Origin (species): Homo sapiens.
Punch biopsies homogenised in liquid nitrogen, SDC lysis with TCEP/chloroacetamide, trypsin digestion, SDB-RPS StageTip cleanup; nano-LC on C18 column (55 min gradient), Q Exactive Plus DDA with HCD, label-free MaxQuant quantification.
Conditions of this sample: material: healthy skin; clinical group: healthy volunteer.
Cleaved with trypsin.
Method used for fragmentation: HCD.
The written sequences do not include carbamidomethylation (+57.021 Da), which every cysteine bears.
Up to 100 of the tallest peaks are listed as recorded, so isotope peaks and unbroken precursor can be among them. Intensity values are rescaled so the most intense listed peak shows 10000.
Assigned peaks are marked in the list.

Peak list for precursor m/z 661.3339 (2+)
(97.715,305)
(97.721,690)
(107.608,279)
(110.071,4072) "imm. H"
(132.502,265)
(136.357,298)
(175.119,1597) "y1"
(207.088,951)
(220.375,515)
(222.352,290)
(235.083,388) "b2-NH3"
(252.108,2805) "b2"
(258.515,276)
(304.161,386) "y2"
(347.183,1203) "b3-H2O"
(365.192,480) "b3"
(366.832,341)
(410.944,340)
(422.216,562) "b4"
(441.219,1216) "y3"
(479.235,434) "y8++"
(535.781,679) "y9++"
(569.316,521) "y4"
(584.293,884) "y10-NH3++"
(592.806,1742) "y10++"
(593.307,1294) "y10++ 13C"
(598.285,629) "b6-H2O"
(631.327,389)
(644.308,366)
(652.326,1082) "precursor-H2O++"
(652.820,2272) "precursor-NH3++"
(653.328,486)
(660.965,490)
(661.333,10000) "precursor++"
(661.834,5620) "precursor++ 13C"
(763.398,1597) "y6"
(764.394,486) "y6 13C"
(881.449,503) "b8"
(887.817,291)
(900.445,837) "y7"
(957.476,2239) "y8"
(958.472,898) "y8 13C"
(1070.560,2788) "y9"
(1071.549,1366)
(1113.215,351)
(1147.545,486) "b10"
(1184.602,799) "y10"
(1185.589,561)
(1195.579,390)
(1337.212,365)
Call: HNLGHGHKHER
Chance of being right: 99%
PTMs: none
Calculated monoisotopic mass: 1320.6548 Da
Bonds covered: 9 of 10
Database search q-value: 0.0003
Source protein: Kininogen-1 (KNG1, P01042)
Residues the ladder does not order: G6-H7